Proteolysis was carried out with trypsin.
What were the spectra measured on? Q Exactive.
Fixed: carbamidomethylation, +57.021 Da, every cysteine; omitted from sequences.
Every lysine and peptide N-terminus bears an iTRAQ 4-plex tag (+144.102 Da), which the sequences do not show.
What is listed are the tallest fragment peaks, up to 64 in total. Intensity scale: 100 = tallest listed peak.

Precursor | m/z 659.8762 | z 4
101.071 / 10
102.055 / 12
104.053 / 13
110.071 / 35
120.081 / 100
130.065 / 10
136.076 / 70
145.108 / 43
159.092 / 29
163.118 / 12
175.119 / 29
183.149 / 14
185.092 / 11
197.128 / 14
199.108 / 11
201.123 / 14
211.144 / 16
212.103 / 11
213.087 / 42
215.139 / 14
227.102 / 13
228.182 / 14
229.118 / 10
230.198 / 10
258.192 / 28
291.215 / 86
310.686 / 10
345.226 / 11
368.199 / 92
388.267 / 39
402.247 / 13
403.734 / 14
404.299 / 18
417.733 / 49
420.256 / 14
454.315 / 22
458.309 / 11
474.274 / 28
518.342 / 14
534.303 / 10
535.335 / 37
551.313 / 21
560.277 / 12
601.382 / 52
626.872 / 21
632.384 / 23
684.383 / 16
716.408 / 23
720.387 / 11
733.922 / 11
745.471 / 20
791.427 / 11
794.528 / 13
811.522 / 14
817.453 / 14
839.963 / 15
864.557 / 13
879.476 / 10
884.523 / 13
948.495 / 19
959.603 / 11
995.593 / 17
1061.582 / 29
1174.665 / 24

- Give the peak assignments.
  291.215 y1
535.335 y3
864.557 y5
995.593 y6
626.872 y9(2+)
684.383 y10(2+)
733.922 y11(2+)
791.427 y12(2+)
839.963 y13(2+)
258.192 b1
454.315 b3
601.382 b4
811.522 b6
230.198 a1
104.053 imm M
120.081 imm F
145.108 cleaved tag

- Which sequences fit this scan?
  IPVFPLFPDVDGTVMGKPFK (almost certain)

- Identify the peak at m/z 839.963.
  Peak at m/z 839.963, assigned y13(2+): the last 13 residues (PDVDGTVMGKPFK), charge 2+.